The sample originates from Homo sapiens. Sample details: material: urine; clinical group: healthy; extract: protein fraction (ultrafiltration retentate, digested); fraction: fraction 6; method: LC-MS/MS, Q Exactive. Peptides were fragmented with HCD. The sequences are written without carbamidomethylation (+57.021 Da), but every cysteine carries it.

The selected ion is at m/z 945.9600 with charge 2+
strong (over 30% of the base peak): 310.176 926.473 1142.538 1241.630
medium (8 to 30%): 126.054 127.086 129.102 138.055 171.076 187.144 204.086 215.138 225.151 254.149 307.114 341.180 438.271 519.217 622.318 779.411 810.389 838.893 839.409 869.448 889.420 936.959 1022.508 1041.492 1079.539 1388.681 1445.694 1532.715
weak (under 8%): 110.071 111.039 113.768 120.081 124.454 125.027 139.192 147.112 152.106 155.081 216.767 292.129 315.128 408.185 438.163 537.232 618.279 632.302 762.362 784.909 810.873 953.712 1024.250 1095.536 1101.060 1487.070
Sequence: LTGSSGFVTDGPGNYKYK
Confidence: 90%
Other contenders: none
PTMs: none
Calculated mass: 1889.9159 Da
Precursor mass error: -5.5 ppm
Share of listed intensity explained: 66%
Bond coverage: 14 of 17
Protein: Attractin (ATRN, O75882)
Taxon: Homo sapiens
Neutral mass: 1889.905 Da
Fragment ions:
| m/z | ion |
|---|---|
| 147.112 | y1 |
| 310.176 | y2 |
| 438.271 | y3 |
| 869.448 | y7 |
| 926.473 | y8 |
| 1041.492 | y9 |
| 1142.538 | y10 |
| 1241.630 | y11 |
| 1388.681 | y12 |
| 1445.694 | y13 |
| 1532.715 | y14 |
| 810.389 | y15++ |
| 838.893 | y16++ |
| 889.420 | y17++ |
| 215.138 | b2 |
| 129.102 | y1-H2O |
| 254.149 | b3-H2O |
| 341.180 | b4-H2O |
| 632.302 | b7-H2O |
| 187.144 | a2 |
| 936.959 | precursor-H2O++ |
| 127.086 | int(GP-CO) |
| 155.081 | int(GP) |
| 292.129 | int(SGF) |
| 120.081 | imm(F) |